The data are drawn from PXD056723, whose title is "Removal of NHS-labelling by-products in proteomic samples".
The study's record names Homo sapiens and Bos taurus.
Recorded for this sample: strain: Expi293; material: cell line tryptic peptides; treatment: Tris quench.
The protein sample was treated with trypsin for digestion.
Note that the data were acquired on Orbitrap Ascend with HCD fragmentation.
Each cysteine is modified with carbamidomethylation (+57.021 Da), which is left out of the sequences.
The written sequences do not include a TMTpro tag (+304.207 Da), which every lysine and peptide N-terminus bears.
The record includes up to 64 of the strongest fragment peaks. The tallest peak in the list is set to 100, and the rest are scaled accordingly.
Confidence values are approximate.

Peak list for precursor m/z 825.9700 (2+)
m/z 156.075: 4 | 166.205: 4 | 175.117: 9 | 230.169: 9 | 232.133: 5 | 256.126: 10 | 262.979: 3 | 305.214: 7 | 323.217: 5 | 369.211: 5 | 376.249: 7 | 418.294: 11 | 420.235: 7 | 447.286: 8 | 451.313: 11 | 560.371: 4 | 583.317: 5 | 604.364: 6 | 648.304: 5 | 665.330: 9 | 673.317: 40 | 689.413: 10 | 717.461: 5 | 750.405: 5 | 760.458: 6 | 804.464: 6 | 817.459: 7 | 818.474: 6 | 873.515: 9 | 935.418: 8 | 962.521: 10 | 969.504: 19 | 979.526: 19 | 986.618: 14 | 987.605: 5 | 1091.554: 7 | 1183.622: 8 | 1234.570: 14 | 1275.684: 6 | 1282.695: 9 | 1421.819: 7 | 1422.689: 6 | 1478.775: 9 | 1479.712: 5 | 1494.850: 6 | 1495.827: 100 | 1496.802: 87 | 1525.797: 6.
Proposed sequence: AALEALLPYTER, probability 0.99
Molecular formula: C69[13C]7H124N16[15N]2O22
Matched intensity: 21%
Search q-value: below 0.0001
Source protein: Transducin beta-like protein 3 (TBL3, Q12788)
Stretches of unproven order: P8-E11
Peak identities:
m/z 156.075: 4 <?> | 166.205: 4 <?> | 175.117: 9 <y1> | 230.169: 9 <?> | 232.133: 5 <?> | 256.126: 10 <?> | 262.979: 3 <?> | 305.214: 7 <cleaved tag> | 323.217: 5 <?> | 369.211: 5 <?> | 376.249: 7 <b1> | 418.294: 11 <?> | 420.235: 7 <?> | 447.286: 8 <b2> | 451.313: 11 <?> | 560.371: 4 <b3> | 583.317: 5 <?> | 604.364: 6 <?> | 648.304: 5 <y5-NH3> | 665.330: 9 <y5> | 673.317: 40 <?> | 689.413: 10 <b4> | 717.461: 5 <?> | 750.405: 5 <?> | 760.458: 6 <b5> | 804.464: 6 <?> | 817.459: 7 <prec-NH3++> | 818.474: 6 <?> | 873.515: 9 <b6> | 935.418: 8 <?> | 962.521: 10 <y8> | 969.504: 19 <?> | 979.526: 19 <?> | 986.618: 14 <b7> | 987.605: 5 <?> | 1091.554: 7 <y9> | 1183.622: 8 <?> | 1234.570: 14 <?> | 1275.684: 6 <y11> | 1282.695: 9 <?> | 1421.819: 7 <?> | 1422.689: 6 <?> | 1478.775: 9 <?> | 1479.712: 5 <?> | 1494.850: 6 <?> | 1495.827: 100 <?> | 1496.802: 87 <?> | 1525.797: 6 <?>.